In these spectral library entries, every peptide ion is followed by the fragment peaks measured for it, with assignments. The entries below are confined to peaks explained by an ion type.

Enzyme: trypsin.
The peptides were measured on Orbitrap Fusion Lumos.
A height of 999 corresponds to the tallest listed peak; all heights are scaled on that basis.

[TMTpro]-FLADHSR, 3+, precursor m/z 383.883
110.071 145 imm. H
120.081 112 imm. F
175.119 105 y1
191.103 21 y3-18^2+
200.108 131 y3^2+
225.098 52 int(HS)
253.093 77 int(DH)
257.621 65 y4^2+
262.150 197 y2
293.140 43 y5^2+
305.214 201 whole tag
324.129 33 int(ADH)
349.682 20 y6^2+
381.199 47 y3-18
382.181 58 y3-17
399.209 562 y3
424.287 294 a1
452.282 999 b1
496.224 37 y4-18
497.209 34 y4-17
514.236 270 y4
537.372 57 a2
565.366 277 b2
567.262 74 y5-18
568.246 33 y5-17
585.273 358 y5
636.402 38 b3
680.346 28 y6-18
681.332 20 y6-17
698.357 120 y6
751.430 59 b4
Estimated probability: 0.99

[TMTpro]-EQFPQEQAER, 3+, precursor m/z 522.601
120.081 544 imm. F
226.118 128 int(PQ)
305.214 128 whole tag
355.162 51 int(PQE)
375.197 134 y3
420.695 97 y7-17^2+
429.209 152 y7^2+
434.257 650 b1
485.245 46 y4-18
486.229 60 y4-17
503.255 213 y4
534.319 194 a2
562.315 999 b2
614.287 56 y5-18
632.299 267 y5
681.389 199 a3
709.383 324 b3
742.345 41 y6-18
743.332 200 y6-17
760.356 334 y6
857.409 735 y7
Estimated probability: 0.99

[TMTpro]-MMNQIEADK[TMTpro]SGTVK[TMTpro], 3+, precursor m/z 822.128
305.213 324 whole tag
408.258 202 a1
436.254 716 b1
451.319 999 y1
550.386 257 y2
567.294 344 b2
614.398 951 y6^2+
651.431 176 y3
671.909 220 y7^2+
681.336 401 b3
707.430 257 y8^2+
708.454 390 y4
771.950 181 y9^2+
795.487 446 y5
809.392 579 b4
816.123 348 precursor-18^3+
835.448 385 b9^2+
922.480 373 b5
1007.529 360 b13^2+
1015.064 295 y13^2+
1051.516 424 b6
1227.791 162 y6
1237.585 721 b8
1542.892 173 y9
Estimated probability: 0.99